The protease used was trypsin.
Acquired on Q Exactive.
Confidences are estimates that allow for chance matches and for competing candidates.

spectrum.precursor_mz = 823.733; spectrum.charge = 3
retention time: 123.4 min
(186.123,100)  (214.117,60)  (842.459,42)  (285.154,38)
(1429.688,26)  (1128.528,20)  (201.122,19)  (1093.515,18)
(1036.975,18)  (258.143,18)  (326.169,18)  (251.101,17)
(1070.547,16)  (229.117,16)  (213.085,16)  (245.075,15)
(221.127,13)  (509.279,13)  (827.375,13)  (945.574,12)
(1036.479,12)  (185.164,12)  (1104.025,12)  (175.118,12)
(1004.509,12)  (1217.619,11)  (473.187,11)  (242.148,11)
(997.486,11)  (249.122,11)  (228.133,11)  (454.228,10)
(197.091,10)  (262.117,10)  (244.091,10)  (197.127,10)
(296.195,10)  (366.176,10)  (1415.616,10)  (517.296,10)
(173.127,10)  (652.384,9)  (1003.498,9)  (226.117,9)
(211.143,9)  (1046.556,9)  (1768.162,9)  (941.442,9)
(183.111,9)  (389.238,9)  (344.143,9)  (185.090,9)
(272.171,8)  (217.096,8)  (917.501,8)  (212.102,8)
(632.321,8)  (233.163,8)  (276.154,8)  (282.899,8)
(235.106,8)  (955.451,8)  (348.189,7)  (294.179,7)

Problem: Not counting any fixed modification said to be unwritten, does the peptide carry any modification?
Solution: Modifications to report: none.

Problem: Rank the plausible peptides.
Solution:
1. NVALYNNNHPDFPMPIDQLEK (confident)

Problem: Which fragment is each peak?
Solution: 185.09 -> internal PD-CO; 186.12 -> a2; 197.09 -> b2-NH3; 201.12 -> internal ID-CO; 211.14 -> internal PI; 213.09 -> internal PD; 214.12 -> b2; 229.12 -> internal ID; 242.15 -> internal QL; 244.09 -> internal DQ; 258.14 -> y2-H2O; 276.15 -> y2; 285.15 -> b3; 326.17 -> internal PID; 348.19 -> internal ALY; 389.24 -> y3; 454.23 -> internal PIDQ; 517.30 -> y4; 632.32 -> y5; 842.46 -> y7; 1036.48 -> y17++; 1036.98 -> y17++ isotope; 1070.55 -> y9; 1128.53 -> y19++; 1217.62 -> y10; 1429.69 -> y12

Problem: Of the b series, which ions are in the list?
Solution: b2 and b3.

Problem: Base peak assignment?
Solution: The annotation at m/z 186.123 is a2, which stands for the first 2 residues (NV), charge 1+, minus CO.